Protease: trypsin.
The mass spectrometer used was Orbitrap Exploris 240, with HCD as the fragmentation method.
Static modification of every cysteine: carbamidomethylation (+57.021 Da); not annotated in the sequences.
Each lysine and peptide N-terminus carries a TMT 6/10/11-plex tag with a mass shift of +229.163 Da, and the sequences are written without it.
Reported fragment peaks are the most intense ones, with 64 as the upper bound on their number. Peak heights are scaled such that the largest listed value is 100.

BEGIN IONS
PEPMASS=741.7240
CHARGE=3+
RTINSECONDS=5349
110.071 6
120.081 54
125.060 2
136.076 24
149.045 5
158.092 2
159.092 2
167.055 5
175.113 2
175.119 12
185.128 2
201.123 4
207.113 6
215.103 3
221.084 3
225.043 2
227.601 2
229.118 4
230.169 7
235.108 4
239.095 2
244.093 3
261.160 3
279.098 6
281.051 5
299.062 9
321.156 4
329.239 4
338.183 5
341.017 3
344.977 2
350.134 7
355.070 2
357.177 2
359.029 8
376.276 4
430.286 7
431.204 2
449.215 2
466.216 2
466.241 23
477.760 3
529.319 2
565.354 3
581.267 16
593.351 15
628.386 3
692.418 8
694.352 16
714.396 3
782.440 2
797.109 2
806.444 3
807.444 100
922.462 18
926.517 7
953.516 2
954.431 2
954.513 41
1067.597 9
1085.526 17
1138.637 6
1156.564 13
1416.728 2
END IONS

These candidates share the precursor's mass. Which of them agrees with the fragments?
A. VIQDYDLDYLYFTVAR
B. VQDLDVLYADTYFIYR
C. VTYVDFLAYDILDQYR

C, which is VTYVDFLAYDILDQYR. For the b and y ions, the match counts are 3 for A, 3 for B and 17 for C.

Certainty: 99%
Identified fragments:
* 120.081 = imm F
* 136.076 = imm Y
* 158.092 = y(1)-NH3
* 175.119 = y(1)
* 185.128 = internal LA
* 201.123 = internal DI-CO
* 207.113 = internal AY-CO
* 215.103 = internal VD
* 229.118 = internal DI
* 230.169 = intact tag
* 235.108 = internal AY
* 244.093 = internal DQ
* 261.160 = internal FL
* 279.098 = internal YD
* 321.156 = y(2)-NH3
* 329.239 = b(1)
* 338.183 = y(2)
* 350.134 = internal AYD
* 357.177 = internal LDQ
* 430.286 = b(2)
* 449.215 = y(3)-NH3
* 466.241 = y(3)
* 565.354 = a(3)
* 581.267 = y(4)
* 593.351 = b(3)
* 692.418 = b(4)
* 694.352 = y(5)
* 807.444 = b(5)
* 922.462 = y(7)
* 926.517 = a(6)
* 954.513 = b(6)
* 1067.597 = b(7)
* 1085.526 = y(8)
* 1138.637 = b(8)
* 1156.564 = y(9)
* 1416.728 = b(10)